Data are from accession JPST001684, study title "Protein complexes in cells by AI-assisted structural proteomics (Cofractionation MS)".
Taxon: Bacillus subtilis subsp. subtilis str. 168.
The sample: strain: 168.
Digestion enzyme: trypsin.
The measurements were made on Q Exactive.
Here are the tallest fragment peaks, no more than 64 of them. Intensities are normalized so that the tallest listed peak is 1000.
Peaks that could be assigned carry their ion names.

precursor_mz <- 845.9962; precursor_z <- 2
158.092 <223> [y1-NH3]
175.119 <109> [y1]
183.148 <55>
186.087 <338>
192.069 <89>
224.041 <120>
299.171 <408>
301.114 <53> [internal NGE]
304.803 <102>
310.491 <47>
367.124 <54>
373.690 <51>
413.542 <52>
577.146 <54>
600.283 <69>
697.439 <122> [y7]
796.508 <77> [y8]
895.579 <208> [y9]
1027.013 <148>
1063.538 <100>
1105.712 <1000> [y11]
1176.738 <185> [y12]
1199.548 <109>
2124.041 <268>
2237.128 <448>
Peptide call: LTNGEAPIVVAPVAAIR
Assignment confidence: highly likely, 90%
Mods: none; Molecular formula: C76H131N21O22; Calculated mass: 1689.9778 Da; Mass error: +0.1 ppm; Bonds covered: 6 of 16; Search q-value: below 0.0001; Protein match: Transcription-repair-coupling factor (mfd, P37474); Position in protein: 110-126; Species: Bacillus subtilis